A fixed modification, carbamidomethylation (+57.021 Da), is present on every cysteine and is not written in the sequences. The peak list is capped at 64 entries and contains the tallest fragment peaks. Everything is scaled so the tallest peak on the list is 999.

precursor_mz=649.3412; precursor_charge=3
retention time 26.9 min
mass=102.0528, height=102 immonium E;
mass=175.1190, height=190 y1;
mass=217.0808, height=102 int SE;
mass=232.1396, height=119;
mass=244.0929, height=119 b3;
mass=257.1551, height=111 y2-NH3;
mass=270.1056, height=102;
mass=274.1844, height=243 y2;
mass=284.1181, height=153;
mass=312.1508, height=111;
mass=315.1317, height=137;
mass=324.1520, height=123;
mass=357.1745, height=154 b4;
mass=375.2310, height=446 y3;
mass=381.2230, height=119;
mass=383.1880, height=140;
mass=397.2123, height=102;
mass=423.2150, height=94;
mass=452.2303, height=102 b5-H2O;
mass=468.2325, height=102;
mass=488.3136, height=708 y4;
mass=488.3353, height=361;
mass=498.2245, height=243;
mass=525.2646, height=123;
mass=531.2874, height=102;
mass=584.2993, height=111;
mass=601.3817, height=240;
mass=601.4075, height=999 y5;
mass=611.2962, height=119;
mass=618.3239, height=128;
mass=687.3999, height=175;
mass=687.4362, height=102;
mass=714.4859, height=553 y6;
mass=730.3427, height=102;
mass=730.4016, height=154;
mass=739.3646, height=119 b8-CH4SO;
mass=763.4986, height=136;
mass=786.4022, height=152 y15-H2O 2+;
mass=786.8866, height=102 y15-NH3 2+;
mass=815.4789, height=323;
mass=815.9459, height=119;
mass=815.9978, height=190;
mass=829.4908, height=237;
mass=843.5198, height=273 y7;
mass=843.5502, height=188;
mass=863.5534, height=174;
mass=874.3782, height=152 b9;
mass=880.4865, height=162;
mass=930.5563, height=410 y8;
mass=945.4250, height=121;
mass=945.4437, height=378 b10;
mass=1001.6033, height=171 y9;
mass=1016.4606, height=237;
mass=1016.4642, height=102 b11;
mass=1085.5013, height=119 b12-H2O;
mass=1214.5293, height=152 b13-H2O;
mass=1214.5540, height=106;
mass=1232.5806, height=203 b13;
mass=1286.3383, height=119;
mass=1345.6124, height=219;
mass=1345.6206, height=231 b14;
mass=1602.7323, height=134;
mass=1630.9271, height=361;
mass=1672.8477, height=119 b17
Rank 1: GGELLM[+15.9949]DAAAASELLLTVR (very likely)
Modified residues: oxidation on M6 | Elemental formula: C83H144N22O29S | Matched intensity: 52% | Bond coverage: 12 of 18 | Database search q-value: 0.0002 | Neutral mass: 1945.002 Da | Residues whose order the peaks leave open: G1-E3, L5-A9

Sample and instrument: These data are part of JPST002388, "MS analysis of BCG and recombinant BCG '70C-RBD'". Conditions of this sample: organism: Mycobacterium bovis BCG; medium: Sauton medium; extract: SDS-PAGE gel band, in-gel trypsin digest. Peptides were produced with trypsin as the protease. Spectra were acquired on TripleTOF 5600.